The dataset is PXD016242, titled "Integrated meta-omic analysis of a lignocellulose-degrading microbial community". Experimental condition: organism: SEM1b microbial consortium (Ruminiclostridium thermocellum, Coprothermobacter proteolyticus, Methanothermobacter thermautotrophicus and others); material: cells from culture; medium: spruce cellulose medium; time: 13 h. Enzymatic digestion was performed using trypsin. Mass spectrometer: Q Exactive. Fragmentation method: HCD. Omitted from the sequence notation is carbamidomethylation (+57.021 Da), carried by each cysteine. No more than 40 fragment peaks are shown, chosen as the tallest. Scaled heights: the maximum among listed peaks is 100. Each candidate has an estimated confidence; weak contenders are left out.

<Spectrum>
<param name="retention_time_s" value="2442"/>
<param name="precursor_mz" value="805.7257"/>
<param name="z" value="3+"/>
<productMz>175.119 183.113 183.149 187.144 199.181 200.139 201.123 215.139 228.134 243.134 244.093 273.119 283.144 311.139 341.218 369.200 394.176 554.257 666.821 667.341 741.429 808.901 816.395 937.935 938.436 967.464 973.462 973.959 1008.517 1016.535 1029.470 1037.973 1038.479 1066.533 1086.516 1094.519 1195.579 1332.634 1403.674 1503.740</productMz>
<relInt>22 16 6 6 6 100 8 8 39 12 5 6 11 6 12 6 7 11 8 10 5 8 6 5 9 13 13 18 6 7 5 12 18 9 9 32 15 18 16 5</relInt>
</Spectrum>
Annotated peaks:
m/z 175.119: y1
m/z 554.257: y4
m/z 667.341: y5
m/z 967.464: y7
m/z 1066.533: y8
m/z 1195.579: y9
m/z 1332.634: y10
m/z 666.821: y10²⁺
m/z 1403.674: y11
m/z 816.395: y13²⁺
m/z 937.935: y15²⁺
m/z 973.462: y16²⁺
m/z 1037.973: y17²⁺
m/z 1094.519: y18²⁺
m/z 228.134: b2
m/z 341.218: b3
m/z 273.119: y2-NH3
m/z 1029.470: y17-NH3²⁺
m/z 200.139: a2
m/z 215.139: int. LE-CO
m/z 243.134: int. LE
m/z 244.093: int. NE
m/z 938.436: y15²⁺ isotope
m/z 973.959: y16²⁺ isotope
m/z 1038.479: y17²⁺ isotope
Call: NILEANEEVAHEVYHLYTDR (prob. 99%)
Chemical formula: C106H159N29O36; Bonds covered: 13 of 19; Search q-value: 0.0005; Taxon: Coprothermobacter proteolyticus; Precursor neutral mass: 2414.155 Da; Residues the ladder does not order: N1-I2, N6-E7, E8-V9, Y14-H15, Y17-D19